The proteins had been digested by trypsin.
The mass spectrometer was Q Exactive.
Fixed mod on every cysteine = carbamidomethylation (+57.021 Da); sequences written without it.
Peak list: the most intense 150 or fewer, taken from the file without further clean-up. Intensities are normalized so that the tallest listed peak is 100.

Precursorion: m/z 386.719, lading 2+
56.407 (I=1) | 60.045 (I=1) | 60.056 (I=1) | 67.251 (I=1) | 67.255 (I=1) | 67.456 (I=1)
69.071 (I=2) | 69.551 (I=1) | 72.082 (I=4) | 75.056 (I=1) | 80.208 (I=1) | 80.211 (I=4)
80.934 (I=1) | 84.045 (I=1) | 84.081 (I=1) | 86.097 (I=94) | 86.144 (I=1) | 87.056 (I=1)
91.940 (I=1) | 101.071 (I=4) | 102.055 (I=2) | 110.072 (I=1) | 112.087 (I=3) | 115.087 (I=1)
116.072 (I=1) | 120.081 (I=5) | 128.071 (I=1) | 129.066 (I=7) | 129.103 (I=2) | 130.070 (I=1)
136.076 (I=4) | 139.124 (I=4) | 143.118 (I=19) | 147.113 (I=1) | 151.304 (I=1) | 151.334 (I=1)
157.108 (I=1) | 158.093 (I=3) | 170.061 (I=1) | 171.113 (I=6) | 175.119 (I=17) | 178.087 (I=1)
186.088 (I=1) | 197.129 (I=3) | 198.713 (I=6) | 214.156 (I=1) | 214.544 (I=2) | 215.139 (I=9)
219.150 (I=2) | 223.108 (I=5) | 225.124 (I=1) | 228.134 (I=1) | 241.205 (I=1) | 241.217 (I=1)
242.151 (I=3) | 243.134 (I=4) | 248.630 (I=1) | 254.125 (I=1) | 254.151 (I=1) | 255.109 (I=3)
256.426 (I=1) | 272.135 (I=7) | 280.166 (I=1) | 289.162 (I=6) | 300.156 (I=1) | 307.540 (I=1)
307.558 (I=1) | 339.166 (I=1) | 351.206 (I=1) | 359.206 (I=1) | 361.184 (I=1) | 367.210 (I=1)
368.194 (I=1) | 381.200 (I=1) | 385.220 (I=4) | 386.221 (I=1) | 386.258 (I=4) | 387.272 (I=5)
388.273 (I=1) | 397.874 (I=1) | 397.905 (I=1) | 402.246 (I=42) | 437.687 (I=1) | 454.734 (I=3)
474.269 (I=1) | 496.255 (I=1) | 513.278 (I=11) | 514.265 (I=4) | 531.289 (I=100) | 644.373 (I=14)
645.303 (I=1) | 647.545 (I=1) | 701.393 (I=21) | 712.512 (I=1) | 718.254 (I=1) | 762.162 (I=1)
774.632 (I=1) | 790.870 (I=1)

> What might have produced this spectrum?
1. AGIELNR - high, 99%

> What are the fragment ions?
y1 +R = 175.119; y2 +N = 289.162; y3 +L = 402.246; y4 +E = 531.289; y5 +I = 644.373; y6 +G = 701.393; b2 +AG = 129.066; b3 +I = 242.151; y1-H2O = 157.108; y1-NH3 = 158.093; y2-NH3 = 272.135; y4-H2O = 513.278; y4-NH3 = 514.265; a2 = 101.071; a3 = 214.156; int. GI-CO = 143.118; int. GI = 171.113; int. IE-CO = 215.139; int. IE-H2O = 225.124; int. LN = 228.134; int. IE = 243.134; int. GIE = 300.156; imm(E-H2O) = 84.045; imm(L/I) = 86.097; imm(N) = 87.056; imm(E) = 102.055; imm(R-NH3) = 112.087; b2 iso1 = 130.070

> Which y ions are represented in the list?
y1, y2, y3, y4, y5 and y6.

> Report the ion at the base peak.
m/z 531.289 is assigned as y4, that is, the last 4 residues (ELNR), charge 1+.